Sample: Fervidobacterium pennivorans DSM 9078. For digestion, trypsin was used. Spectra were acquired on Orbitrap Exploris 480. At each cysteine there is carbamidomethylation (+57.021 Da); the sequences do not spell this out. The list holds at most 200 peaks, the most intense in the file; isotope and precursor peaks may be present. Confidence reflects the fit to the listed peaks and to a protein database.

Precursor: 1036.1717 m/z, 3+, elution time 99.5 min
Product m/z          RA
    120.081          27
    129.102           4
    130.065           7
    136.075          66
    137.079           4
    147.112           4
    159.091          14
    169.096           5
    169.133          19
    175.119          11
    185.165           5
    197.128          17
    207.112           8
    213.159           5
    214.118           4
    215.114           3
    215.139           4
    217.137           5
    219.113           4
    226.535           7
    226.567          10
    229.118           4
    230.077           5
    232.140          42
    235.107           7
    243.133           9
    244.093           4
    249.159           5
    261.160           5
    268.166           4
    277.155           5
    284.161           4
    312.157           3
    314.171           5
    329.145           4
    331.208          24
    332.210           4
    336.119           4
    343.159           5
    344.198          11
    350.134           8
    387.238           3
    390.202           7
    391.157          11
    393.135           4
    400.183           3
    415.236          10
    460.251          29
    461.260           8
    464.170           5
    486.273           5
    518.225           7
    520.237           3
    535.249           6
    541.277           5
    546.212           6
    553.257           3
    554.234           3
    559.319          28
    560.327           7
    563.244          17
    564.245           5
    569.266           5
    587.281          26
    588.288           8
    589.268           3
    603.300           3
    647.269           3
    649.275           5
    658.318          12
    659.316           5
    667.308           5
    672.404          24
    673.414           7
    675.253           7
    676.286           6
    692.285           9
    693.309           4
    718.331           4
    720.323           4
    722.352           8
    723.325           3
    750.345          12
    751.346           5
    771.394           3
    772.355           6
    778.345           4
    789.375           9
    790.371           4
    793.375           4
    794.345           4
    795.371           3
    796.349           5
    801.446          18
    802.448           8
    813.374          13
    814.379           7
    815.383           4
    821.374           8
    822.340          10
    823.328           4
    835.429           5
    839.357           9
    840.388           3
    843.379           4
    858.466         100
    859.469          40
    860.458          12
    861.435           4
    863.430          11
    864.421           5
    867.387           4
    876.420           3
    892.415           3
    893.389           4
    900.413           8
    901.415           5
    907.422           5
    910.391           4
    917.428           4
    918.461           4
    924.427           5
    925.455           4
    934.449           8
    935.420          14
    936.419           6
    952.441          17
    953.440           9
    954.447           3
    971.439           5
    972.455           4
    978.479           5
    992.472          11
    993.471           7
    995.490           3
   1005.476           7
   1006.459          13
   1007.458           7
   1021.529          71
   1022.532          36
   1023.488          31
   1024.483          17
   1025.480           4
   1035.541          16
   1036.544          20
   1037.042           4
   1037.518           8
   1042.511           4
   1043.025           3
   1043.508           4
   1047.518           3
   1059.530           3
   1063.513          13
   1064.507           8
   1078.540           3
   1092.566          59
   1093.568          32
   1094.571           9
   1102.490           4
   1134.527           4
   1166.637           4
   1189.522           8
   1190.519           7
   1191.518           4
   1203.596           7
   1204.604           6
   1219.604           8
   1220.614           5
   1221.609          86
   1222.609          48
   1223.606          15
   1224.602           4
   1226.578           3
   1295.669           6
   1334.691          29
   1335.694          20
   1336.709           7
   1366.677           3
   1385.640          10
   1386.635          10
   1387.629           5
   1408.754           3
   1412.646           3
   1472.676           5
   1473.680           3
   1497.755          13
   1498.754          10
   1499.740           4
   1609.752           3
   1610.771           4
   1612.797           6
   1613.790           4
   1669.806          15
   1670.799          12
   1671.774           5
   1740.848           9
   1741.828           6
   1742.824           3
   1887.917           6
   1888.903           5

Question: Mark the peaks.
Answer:
175.119 y1
232.140 y2
331.208 y3
460.251 y4
559.319 y5
672.404 y6
801.446 y7
858.466 y8
1021.529 y9
1092.566 y10
1221.609 y11
1334.691 y12
1497.755 y13
1612.797 y14
1669.806 y15
1740.848 y16
1887.917 y17
1042.511 y19^2
235.107 b2
350.134 b3
563.244 b5
692.285 b6
839.357 b7
952.441 b8
1219.604 b11
1366.677 b12
1609.752 b15
215.114 y2-NH3
1203.596 y11-H2O
935.420 b8-NH3
1006.459 b9-NH3
207.112 a2
535.249 a5
169.096 AP internal
169.133 PV-CO internal
185.165 IV-CO internal
197.128 PV internal
213.159 IV internal
214.118 NV internal
215.139 IE-CO internal
219.113 FA internal
229.118 VE internal
230.077 DN internal
243.133 IE internal
244.093 AGD internal
249.159 YI-CO internal
261.160 FL internal
268.166 APV internal
277.155 YI internal
314.171 IEA internal
329.145 DNV internal
336.119 GDY internal
343.159 NVE internal
344.198 PVF internal
390.202 EFL internal
415.236 APVF internal
587.281 PVFAGD internal
120.081 imm F
136.075 imm Y
137.079 imm Y isotope
332.210 y3 isotope
560.327 y5 isotope
564.245 b5 isotope
588.288 PVFAGD internal isotope
802.448 y7 isotope
859.469 y8 isotope
936.419 b8-NH3 isotope
953.440 b8 isotope
954.447 b8 2nd isotope
1007.458 b9-NH3 isotope
1022.532 y9 isotope
1093.568 y10 isotope
1094.571 y10 2nd isotope
1204.604 y11-H2O isotope
1220.614 b11 isotope
1222.609 y11 isotope
1223.606 y11 2nd isotope
1224.602 y11 3rd isotope
1335.694 y12 isotope
1336.709 y12 2nd isotope
1498.754 y13 isotope
1613.790 y14 isotope
1670.799 y15 isotope

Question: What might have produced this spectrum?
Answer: AYDNVEFLAPVFAGDYIEAYGEIVEVGR (confidence 0.99)
Probably mixed in: MIDTLFNGLAIEQWSPVSMASPYYNEK [z=3] - y1 147.112, y4 553.257, y6 813.374, y7 900.413, y8 971.439, y9 1102.490, y10 1189.522, y12 1385.640, y13 1472.676